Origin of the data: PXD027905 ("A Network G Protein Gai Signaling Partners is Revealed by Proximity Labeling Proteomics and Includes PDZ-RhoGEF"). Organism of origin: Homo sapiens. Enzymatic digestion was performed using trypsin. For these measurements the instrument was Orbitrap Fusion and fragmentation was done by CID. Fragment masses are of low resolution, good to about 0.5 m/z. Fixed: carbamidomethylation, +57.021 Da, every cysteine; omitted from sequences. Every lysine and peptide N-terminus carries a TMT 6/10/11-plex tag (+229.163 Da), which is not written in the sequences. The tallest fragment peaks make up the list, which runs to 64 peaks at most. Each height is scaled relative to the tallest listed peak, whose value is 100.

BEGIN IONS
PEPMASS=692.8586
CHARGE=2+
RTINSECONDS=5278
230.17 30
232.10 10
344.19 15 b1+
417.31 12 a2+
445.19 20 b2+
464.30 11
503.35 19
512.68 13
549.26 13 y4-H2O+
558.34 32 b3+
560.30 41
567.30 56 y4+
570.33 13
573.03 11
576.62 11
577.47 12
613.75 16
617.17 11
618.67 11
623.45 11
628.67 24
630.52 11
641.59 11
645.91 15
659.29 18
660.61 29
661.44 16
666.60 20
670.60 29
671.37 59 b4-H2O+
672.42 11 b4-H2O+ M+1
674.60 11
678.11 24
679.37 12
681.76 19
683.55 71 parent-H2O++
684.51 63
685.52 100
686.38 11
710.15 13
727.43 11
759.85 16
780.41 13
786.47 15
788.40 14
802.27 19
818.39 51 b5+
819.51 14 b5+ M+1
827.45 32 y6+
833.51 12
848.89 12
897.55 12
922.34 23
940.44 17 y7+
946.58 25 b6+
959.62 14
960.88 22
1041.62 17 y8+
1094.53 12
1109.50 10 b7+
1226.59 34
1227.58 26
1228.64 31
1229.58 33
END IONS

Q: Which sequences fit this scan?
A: NTIMEQYTR
Est. probability: 0.99
Alternatives: -

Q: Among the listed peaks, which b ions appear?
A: b1, b2, b3, b5, b6 and b7.

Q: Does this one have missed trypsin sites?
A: None.

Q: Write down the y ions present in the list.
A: y4, y6, y7 and y8.

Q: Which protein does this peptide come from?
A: Interferon-induced helicase C domain-containing protein 1 (IFIH1, Q9BYX4), residues 706 to 714.